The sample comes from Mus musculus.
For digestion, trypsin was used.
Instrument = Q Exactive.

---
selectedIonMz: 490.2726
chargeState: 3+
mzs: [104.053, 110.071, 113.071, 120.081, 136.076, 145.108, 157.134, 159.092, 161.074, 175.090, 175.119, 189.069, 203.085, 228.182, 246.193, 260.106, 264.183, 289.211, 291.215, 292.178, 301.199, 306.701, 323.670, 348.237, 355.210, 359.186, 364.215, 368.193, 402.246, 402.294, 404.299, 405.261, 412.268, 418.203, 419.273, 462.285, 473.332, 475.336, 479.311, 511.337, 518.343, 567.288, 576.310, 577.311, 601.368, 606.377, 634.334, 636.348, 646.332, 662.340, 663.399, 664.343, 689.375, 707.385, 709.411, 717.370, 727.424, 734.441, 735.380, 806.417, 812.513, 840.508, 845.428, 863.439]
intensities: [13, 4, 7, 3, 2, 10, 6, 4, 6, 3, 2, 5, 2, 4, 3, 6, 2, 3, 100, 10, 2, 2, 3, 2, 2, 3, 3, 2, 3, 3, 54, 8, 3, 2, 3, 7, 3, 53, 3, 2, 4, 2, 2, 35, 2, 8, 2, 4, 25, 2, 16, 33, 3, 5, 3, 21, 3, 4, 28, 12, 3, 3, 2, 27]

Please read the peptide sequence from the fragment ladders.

Precursor neutral mass is 1467.796 Da (m/z 490.2726, charge state 3+).

y series, reading in from the C-terminus, initial value water plus a proton (19.018):
y1 291.215: +272.197 = K(+144.10)
y2 404.299: +113.084 = L/I
y3 475.336: +71.037 = A
y4 606.377: +131.041 = M
y5 663.399: +57.022 = G
y6 734.441: +71.042 = A
Last y ion to MH+: 734.36 = a gap that this step does not resolve

b series, reading in from the N-terminus, initial value a proton (1.007):
b1 292.178: +291.171 = F with the terminal +144.10
b2 405.261: +113.083 = L/I
b3 462.285: +57.024 = G
b4 577.311: +115.026 = D
b5 664.343: +87.032 = S
b6 735.380: +71.037 = A
b7 806.417: +71.037 = A
b8 863.439: +57.022 = G

[iTRAQ4plex]-FLGDSAAGMAIK[iTRAQ4plex] is the matched peptide, and its calculated mass is 1467.800 Da. The mass differences alone cannot distinguish L from I.

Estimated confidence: firm
Peak identities:
m/z 104.053: immonium M
m/z 120.081: immonium F
m/z 145.108: tag ion
m/z 161.074: int. GM-CO
m/z 175.090: int. MA-CO
m/z 189.069: int. GM
m/z 203.085: int. MA
m/z 260.106: int. AGM
m/z 264.183: a1
m/z 291.215: y1
m/z 292.178: b1
m/z 404.299: y2
m/z 405.261: b2
m/z 462.285: b3
m/z 475.336: y3
m/z 577.311: b4
m/z 606.377: y4
m/z 636.348: a5
m/z 646.332: b5-H2O
m/z 663.399: y5
m/z 664.343: b5
m/z 707.385: a6
m/z 717.370: b6-H2O
m/z 734.441: y6
m/z 735.380: b6
m/z 806.417: b7
m/z 845.428: b8-H2O
m/z 863.439: b8